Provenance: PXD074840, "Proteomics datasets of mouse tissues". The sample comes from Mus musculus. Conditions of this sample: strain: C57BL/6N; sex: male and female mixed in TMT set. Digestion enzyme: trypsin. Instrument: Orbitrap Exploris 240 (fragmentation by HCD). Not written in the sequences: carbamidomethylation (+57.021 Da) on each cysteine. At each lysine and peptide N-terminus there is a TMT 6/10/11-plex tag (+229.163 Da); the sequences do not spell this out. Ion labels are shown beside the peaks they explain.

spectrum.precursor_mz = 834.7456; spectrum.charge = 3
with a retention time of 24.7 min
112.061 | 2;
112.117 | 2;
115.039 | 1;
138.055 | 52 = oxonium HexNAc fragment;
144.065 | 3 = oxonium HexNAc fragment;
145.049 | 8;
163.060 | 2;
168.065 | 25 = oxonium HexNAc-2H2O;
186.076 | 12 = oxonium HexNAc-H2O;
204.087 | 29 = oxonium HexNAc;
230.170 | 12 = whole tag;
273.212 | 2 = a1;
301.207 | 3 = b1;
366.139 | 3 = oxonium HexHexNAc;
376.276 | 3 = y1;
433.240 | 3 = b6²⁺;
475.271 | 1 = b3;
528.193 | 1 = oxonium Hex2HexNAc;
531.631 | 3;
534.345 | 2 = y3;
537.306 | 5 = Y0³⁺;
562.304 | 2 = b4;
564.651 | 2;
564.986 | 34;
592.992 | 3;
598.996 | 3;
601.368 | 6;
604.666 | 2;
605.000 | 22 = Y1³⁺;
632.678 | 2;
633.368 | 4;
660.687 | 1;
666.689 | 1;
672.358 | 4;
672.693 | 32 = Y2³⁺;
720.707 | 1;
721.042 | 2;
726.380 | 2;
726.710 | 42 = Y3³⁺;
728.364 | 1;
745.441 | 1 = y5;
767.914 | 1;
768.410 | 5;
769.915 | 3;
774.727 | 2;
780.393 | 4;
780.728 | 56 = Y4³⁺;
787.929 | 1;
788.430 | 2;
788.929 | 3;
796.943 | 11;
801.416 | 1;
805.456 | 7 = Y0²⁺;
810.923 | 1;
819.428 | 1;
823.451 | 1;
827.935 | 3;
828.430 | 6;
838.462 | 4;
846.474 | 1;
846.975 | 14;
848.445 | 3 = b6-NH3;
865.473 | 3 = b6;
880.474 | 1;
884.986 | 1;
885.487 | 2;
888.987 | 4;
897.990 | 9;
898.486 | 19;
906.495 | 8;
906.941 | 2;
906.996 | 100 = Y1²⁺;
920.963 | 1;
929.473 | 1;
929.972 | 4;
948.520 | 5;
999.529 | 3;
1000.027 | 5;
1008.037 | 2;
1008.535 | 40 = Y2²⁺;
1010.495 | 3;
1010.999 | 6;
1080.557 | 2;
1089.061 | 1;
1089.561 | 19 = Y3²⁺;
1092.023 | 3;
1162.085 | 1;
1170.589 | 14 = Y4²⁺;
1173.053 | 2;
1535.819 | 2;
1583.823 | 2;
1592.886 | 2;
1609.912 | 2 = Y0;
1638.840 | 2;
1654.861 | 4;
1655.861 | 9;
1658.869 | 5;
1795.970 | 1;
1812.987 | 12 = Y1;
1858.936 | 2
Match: ASSSFRPN(+892.32)GTK
Probability correct: 0.90
Mods: an N-glycan of composition HexNAc2Hex3 on N8; Precursor error: -0.5 ppm; Explained intensity: 66%; Measured neutral mass: 2501.215 Da; Order not fixed by the main ion series: F5-R6, P7-N8, G9-T10